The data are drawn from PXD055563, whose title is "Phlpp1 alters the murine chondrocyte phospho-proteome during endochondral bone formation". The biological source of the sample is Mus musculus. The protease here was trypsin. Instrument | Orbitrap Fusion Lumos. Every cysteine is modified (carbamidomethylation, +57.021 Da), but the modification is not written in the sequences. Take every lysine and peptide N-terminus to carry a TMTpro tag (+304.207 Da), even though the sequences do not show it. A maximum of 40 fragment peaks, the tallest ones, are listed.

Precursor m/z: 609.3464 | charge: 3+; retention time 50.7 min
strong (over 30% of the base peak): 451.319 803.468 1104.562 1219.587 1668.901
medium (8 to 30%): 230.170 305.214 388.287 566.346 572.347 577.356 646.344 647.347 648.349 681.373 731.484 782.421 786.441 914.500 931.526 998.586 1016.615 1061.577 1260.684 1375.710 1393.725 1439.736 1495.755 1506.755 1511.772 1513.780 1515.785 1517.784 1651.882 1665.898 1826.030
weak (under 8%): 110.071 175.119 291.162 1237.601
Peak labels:
451.319: y1 +K
566.346: y2 +D
681.373: y3 +N[+0.9840]
782.421: y4 +T
803.468: b4
931.526: b5 +Q
1260.684: b8 +LTN[+0.9840]
1375.710: b9 +D
572.347: b2-NH3
786.441: b4-NH3
914.500: b5-NH3
1826.030: precursor
305.214: cleaved tag
What it could be:
1. RQVDQLTN[+0.9840]DK - 99%
Calculated mass: 1825.0191 Da; Mass error: -0.9 ppm; Explained intensity: 43%; Organism: Mus musculus; Order taken from the database: R1-D4